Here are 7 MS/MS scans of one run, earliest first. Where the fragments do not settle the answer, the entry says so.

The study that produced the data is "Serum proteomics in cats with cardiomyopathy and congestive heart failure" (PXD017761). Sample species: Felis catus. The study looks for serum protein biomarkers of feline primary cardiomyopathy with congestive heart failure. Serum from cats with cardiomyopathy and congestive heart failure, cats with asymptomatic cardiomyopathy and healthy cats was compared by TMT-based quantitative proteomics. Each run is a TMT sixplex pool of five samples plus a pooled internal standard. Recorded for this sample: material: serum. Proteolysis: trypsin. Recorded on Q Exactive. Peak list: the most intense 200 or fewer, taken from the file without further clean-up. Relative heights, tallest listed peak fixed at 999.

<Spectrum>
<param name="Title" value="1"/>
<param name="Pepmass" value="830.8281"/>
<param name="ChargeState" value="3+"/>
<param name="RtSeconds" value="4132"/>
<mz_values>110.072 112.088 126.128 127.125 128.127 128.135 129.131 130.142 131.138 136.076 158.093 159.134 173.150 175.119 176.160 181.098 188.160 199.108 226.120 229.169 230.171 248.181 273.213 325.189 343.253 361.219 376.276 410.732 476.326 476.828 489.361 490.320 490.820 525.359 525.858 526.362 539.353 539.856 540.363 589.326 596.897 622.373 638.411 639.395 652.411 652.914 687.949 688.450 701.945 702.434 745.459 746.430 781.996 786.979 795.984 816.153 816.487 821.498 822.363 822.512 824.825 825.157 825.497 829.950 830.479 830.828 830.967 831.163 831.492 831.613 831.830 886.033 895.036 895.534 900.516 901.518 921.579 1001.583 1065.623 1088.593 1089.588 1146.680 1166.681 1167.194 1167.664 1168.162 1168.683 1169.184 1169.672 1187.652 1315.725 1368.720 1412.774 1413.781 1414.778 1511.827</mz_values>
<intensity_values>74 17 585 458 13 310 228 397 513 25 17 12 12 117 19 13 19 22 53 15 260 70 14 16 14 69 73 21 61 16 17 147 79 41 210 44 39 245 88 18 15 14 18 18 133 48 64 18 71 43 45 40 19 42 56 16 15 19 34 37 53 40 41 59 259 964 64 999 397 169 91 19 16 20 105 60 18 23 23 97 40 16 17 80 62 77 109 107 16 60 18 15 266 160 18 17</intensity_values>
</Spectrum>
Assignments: 175.119 -> y1, 361.219 -> y3, 589.326 -> y5, 900.516 -> y8, 1088.593 -> y10, 1187.652 -> y11, 1315.725 -> y12, 1412.774 -> y13, 1511.827 -> y14, 622.373 -> b3, 490.320 -> b4(2+), 539.856 -> b5(2+), 652.411 -> b7(2+), 701.945 -> b8(2+), 745.459 -> b9(2+), 795.984 -> b10(2+), 895.036 -> b12(2+), 1065.623 -> b15(2+), 158.093 -> y1-NH3, 786.979 -> b10-H2O(2+), 886.033 -> b12-H2O(2+), 824.825 -> prec-H2O(3+), 830.828 -> prec(3+), 181.098 -> TP-H2O internal, 199.108 -> TP internal, 226.120 -> PQ internal, 325.189 -> VPQ internal, 112.088 -> imm. R-NH3, 136.076 -> imm. Y, 230.171 -> cleaved tag, 126.128 -> tag reporter, 127.125 -> tag reporter, 128.127 -> tag reporter, 128.135 -> tag reporter, 129.131 -> tag reporter, 130.142 -> tag reporter, 131.138 -> tag reporter, 490.820 -> b4(2+) iso1, 540.363 -> b5(2+) iso1, 652.914 -> b7(2+) iso1, 825.157 -> prec-H2O(3+) iso1, 825.497 -> prec-H2O(3+) iso2, 831.163 -> prec(3+) iso1, 831.492 -> prec(3+) iso2, 831.830 -> prec(3+) iso3, 895.534 -> b12(2+) iso1, 901.518 -> y8 iso1, 1089.588 -> y10 iso1, 1413.781 -> y13 iso1, 1414.778 -> y13 iso2
Best match: YTK[TMT6plex]K[TMT6plex]VPQVSTPTLVEVSR
Match confidence: very high, 99%
Error: +0.1 ppm
Explained intensity: 77%
Bonds covered: 12 of 17
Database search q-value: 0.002
Neutral mass: 2489.462 Da

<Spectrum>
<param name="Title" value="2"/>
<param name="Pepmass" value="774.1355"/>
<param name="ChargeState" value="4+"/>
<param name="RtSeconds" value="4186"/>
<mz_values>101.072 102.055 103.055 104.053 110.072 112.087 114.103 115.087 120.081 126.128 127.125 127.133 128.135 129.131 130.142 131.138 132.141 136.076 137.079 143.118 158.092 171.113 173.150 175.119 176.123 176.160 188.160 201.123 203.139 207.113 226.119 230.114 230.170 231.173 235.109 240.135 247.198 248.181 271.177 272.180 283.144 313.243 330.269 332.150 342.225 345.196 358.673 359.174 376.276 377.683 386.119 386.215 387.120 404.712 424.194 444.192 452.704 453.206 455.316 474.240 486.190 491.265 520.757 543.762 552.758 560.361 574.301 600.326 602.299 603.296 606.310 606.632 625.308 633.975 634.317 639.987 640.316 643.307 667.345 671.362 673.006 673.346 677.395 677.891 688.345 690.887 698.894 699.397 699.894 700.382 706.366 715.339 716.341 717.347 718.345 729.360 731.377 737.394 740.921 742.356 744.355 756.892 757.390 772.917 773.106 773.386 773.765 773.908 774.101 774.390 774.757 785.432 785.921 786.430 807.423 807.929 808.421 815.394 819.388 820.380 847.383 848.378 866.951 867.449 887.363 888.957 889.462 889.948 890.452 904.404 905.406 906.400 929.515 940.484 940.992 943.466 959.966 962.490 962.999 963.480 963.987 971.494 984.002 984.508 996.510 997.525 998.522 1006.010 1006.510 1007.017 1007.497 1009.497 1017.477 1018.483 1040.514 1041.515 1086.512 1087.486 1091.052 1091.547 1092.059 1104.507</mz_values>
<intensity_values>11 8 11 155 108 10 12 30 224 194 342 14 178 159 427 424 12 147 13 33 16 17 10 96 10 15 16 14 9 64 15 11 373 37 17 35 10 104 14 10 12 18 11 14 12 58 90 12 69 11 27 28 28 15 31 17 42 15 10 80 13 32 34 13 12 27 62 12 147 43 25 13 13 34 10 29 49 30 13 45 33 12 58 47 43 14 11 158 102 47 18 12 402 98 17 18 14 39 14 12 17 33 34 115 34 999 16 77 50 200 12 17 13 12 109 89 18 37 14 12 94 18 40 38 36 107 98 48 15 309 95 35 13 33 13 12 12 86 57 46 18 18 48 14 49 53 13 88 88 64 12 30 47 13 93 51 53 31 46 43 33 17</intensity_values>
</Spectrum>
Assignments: 175.119 -> y1, 552.758 -> y9(2+), 345.196 -> b1, 474.240 -> b2, 602.299 -> b3, 716.341 -> b4, 847.383 -> b5, 904.404 -> b6, 1017.477 -> b7, 1104.507 -> b8, 158.092 -> y1-NH3, 386.215 -> y3-CH4SO, 1040.514 -> y9-CH4SO, 520.757 -> y9-CH4SO(2+), 1086.512 -> b8-H2O, 1087.486 -> b8-NH3, 574.301 -> a3, 688.345 -> a4, 819.388 -> a5, 101.072 -> imm. Q, 102.055 -> imm. E, 104.053 -> imm. M, 112.087 -> imm. R-NH3, 120.081 -> imm. F, 136.076 -> imm. Y, 230.170 -> cleaved tag, 126.128 -> tag reporter, 127.125 -> tag reporter, 127.133 -> tag reporter, 128.135 -> tag reporter, 129.131 -> tag reporter, 130.142 -> tag reporter, 131.138 -> tag reporter, 132.141 -> tag reporter iso1, 137.079 -> imm. Y iso1, 176.123 -> y1 iso1, 231.173 -> cleaved tag iso1, 717.347 -> b4 iso1, 718.345 -> b4 iso2, 905.406 -> b6 iso1, 1018.483 -> b7 iso1, 1041.515 -> y9-CH4SO iso1
Best match: [TMT6plex]-DEQNMGLSFYTDK[TMT6plex]PQATQEQM[Oxidation]R via the M+2 peak
Match confidence: high, 85%
Explained intensity: 47%
Bonds covered: 10 of 21
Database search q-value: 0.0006
Neutral mass: 3092.513 Da (M+2 peak)

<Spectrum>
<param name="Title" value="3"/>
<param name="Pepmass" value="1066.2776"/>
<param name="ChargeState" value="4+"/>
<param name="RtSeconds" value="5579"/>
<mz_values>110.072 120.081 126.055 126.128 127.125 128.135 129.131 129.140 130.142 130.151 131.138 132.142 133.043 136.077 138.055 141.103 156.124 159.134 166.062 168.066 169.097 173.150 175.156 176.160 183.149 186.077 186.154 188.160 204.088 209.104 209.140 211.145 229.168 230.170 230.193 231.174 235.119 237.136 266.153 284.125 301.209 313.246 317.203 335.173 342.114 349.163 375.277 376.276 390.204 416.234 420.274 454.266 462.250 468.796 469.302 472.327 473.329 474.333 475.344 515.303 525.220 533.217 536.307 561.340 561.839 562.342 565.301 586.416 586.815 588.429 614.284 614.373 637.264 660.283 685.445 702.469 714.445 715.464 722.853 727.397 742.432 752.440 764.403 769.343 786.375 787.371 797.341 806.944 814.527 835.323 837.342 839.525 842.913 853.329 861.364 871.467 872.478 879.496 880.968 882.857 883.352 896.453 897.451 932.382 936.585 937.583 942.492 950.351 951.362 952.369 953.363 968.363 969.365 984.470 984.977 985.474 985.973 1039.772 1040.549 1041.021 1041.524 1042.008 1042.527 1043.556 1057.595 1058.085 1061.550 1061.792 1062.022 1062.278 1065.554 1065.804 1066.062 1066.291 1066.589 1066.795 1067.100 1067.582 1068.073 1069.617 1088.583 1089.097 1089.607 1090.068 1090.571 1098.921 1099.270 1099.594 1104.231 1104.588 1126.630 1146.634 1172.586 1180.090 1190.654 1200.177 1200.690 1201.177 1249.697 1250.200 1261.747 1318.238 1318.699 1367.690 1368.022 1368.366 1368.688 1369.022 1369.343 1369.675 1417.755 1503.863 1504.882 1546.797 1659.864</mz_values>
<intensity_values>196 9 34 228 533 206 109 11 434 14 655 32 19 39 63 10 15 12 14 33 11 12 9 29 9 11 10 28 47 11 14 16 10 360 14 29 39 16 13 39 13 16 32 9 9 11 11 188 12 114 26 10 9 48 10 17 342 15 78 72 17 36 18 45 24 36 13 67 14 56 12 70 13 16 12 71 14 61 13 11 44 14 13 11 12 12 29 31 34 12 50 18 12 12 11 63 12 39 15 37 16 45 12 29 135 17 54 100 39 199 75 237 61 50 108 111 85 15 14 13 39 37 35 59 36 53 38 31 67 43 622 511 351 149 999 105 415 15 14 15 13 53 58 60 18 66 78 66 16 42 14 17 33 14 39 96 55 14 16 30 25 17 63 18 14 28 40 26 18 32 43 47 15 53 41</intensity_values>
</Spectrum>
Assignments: 376.276 -> y1, 475.344 -> y2, 588.429 -> y3, 702.469 -> y4, 839.525 -> y5, 420.274 -> y5(2+), 936.585 -> y6, 468.796 -> y6(2+), 1503.863 -> y11, 752.440 -> y11(2+), 1126.630 -> y15(2+), 1200.177 -> y16(2+), 1249.697 -> y17(2+), 1318.238 -> y18(2+), 1104.231 -> y24(3+), 390.204 -> b1, 837.342 -> b5, 952.369 -> b6, 882.857 -> b13(2+), 932.382 -> b14(2+), 685.445 -> y4-NH3, 1061.792 -> prec-H2O(4+), 1062.022 -> prec-NH3(4+), 349.163 -> PHN internal, 110.072 -> imm. H, 120.081 -> imm. F, 133.043 -> imm. C(cam), 136.077 -> imm. Y, 230.170 -> cleaved tag, 126.128 -> tag reporter, 127.125 -> tag reporter, 128.135 -> tag reporter, 129.131 -> tag reporter, 129.140 -> tag reporter, 130.142 -> tag reporter, 131.138 -> tag reporter, 132.142 -> tag reporter iso1, 231.174 -> cleaved tag iso1, 469.302 -> y6(2+) iso1, 883.352 -> b13(2+) iso1, 937.583 -> y6 iso1, 1062.278 -> prec-NH3(4+) iso1, 1250.200 -> y17(2+) iso1
Best match: [TMT6plex]-C[Carbamidomethyl]C[Carbamidomethyl]ATDDP[Oxidation]PAC[Carbamidomethyl]YAHVFDEFK[TMT6plex]PLVEEPHNLVK[TMT6plex]
Match confidence: very low, 15%
Other candidates: [TMT6plex]-C[Carbamidomethyl]C[Carbamidomethyl]ATDDPP[Oxidation]AC[Carbamidomethyl]YAHVFDEFK[TMT6plex]PLVEEPHNLVK[TMT6plex] [very low, 15%]; [TMT6plex]-C[Carbamidomethyl]C[Carbamidomethyl]ATDDPPAC[Carbamidomethyl]YAH[Oxidation]VFDEFK[TMT6plex]PLVEEPHNLVK[TMT6plex] [very low, 5%]
The doubt is over which residue is modified.
Neutral mass: 4261.081 Da

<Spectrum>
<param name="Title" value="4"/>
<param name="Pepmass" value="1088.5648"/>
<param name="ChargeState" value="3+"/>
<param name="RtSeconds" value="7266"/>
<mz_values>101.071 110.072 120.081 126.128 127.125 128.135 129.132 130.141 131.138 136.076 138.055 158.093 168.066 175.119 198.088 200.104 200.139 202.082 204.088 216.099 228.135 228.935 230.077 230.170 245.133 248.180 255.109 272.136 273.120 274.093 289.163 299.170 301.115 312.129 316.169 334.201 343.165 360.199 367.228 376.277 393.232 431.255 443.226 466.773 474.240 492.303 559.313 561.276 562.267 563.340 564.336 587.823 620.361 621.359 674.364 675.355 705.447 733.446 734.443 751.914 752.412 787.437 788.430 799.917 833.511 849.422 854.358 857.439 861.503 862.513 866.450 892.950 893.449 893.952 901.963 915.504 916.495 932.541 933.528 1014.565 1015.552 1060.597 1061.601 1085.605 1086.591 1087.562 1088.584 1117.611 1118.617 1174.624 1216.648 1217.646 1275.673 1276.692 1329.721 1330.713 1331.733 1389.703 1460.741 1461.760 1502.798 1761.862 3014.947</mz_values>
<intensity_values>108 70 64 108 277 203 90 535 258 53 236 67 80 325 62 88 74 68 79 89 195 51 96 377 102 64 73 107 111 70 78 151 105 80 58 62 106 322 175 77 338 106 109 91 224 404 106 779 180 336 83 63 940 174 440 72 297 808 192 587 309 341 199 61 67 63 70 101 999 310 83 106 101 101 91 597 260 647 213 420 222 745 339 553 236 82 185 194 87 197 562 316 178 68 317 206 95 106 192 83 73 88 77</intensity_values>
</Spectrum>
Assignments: 175.119 -> y1, 289.163 -> y2, 360.199 -> y3, 474.240 -> y4, 561.276 -> y5, 674.364 -> y6, 787.437 -> y7, 915.504 -> y8, 1014.565 -> y9, 1085.605 -> y10, 1216.648 -> y11, 1329.721 -> y12, 1761.862 -> y16, 393.232 -> b1, 492.303 -> b2, 563.340 -> b3, 620.361 -> b4, 733.446 -> b5, 861.503 -> b6, 932.541 -> b7, 1060.597 -> b8, 1117.611 -> b9, 1174.624 -> b10, 1275.673 -> b11, 1502.798 -> b13, 158.093 -> y1-NH3, 272.136 -> y2-NH3, 705.447 -> a5, 833.511 -> a6, 198.088 -> TN-H2O internal, 200.104 -> QA internal, 200.139 -> NI-CO internal, 202.082 -> SN internal, 216.099 -> TN internal, 228.135 -> NI internal, 245.133 -> ML internal, 255.109 -> GTN-H2O internal, 273.120 -> GTN internal, 299.170 -> GIQ internal, 316.169 -> AML internal, 101.071 -> imm. Q, 136.076 -> imm. Y, 230.170 -> cleaved tag, 126.128 -> tag reporter, 127.125 -> tag reporter, 128.135 -> tag reporter, 129.132 -> tag reporter, 130.141 -> tag reporter, 131.138 -> tag reporter, 621.359 -> b4 iso1, 734.443 -> b5 iso1, 862.513 -> b6 iso1, 1061.601 -> b8 iso1, 1118.617 -> b9 iso1, 1217.646 -> y11 iso1, 1330.713 -> y12 iso1
Best match: [TMT6plex]-YVAGIQAQGGTNIN[Deamidated]DAMLMAVQLLSNANR
Match confidence: low, 50%
Other candidates: [TMT6plex]-YVAGIQAQGGTNINDAMLMAVQLLSNANR via the M+1 peak [low, 40%]
From protein: Inter-alpha-trypsin inhibitor heavy chain 4 (ITIH4, A0ABI7XZM6)
Neutral mass: 3262.673 Da

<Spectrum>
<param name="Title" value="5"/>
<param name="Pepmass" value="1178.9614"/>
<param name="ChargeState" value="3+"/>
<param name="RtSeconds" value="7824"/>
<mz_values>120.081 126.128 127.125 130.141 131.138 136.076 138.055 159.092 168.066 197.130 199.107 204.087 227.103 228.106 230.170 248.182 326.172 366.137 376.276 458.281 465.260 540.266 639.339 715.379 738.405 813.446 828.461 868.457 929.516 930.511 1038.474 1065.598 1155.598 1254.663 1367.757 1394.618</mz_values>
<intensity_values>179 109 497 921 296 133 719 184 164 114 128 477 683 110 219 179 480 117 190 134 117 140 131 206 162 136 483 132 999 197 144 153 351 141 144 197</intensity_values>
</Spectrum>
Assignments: 540.266 -> y4, 639.339 -> y5, 738.405 -> y6, 458.281 -> b2, 715.379 -> b4, 828.461 -> b5, 929.516 -> b6, 1155.598 -> b8, 1254.663 -> b9, 1367.757 -> b10, 326.172 -> PEV internal, 159.092 -> imm. W, 230.170 -> cleaved tag, 126.128 -> tag reporter, 127.125 -> tag reporter, 130.141 -> tag reporter, 131.138 -> tag reporter, 930.511 -> b6 iso1
Best match: [TMT6plex]-VEQELTPEVLQEWLDETAETLLVVHMPR via the M+1 peak
Match confidence: high, 90%
Explained intensity: 59%
Bonds covered: 10 of 27
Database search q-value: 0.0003
From protein: Serpin family C member 1 (SERPINC1, A0ABI7WBG2)
Neutral mass: 3533.862 Da (M+1 peak)

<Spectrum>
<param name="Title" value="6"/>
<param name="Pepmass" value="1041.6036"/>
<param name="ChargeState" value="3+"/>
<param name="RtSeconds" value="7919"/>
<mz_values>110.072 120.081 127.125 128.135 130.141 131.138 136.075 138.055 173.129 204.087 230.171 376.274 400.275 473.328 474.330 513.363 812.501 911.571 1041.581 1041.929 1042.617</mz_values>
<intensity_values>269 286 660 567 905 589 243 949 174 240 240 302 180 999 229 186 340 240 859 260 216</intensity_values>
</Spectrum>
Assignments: 376.274 -> y1, 473.328 -> y2, 400.275 -> b2, 513.363 -> b3, 812.501 -> b6, 911.571 -> b7, 110.072 -> imm. H, 230.171 -> cleaved tag, 127.125 -> tag reporter, 128.135 -> tag reporter, 130.141 -> tag reporter, 131.138 -> tag reporter, 474.330 -> y2 iso1
Best match: [TMT6plex]-GLLIGEVMSTVLSQEGIDILTHLPK[TMT6plex] via the M+1 peak
Match confidence: high, 85%
Explained intensity: 64%
Bonds covered: 6 of 24
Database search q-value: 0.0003
From protein: Complement C5 (C5, A0ABI7X0N2)
Neutral mass: 3121.789 Da (M+1 peak)

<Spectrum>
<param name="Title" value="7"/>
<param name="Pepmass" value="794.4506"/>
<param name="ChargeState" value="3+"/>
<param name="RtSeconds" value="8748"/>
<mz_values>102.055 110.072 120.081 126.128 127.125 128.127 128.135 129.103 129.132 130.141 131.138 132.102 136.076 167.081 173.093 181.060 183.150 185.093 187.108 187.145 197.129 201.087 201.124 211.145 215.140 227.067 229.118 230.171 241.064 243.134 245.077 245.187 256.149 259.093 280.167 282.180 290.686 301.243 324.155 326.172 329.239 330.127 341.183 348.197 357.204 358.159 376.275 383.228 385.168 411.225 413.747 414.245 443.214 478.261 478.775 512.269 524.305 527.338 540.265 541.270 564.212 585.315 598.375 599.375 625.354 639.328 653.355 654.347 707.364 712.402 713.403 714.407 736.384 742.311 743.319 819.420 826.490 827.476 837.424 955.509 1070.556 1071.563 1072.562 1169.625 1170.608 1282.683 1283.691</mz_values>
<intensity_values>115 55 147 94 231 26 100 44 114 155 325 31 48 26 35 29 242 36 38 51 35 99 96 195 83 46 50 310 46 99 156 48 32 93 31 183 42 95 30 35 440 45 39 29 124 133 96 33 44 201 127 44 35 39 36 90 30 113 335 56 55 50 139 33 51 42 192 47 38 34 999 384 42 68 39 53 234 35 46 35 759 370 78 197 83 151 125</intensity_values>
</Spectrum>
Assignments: 132.102 -> y1, 245.187 -> y2, 329.239 -> b1, 527.338 -> b3, 598.375 -> b4, 713.403 -> b5, 826.490 -> b6, 1070.556 -> b8, 1169.625 -> b9, 301.243 -> a1, 282.180 -> PLA internal, 330.127 -> AEE internal, 358.159 -> DLE internal, 411.225 -> PLAE internal, 443.214 -> LAEE internal, 540.265 -> PLAEE internal, 653.355 -> PLAEEI internal, 102.055 -> imm. E, 230.171 -> cleaved tag, 126.128 -> tag reporter, 127.125 -> tag reporter, 128.127 -> tag reporter, 128.135 -> tag reporter, 129.132 -> tag reporter, 130.141 -> tag reporter, 131.138 -> tag reporter, 541.270 -> PLAEE internal iso1, 599.375 -> b4 iso1, 714.407 -> b5 iso1, 1071.563 -> b8 iso1, 1072.562 -> b8 iso2
Best match: [TMT6plex]-VPTADLEDVLPLAEEITTIL
Match confidence: high, 90%
Error: +4.5 ppm
Explained intensity: 64%
Bonds covered: 9 of 19
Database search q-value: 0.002
From protein: Vitamin D-binding protein (GC, A0ABI7XRM3)
Neutral mass: 2380.330 Da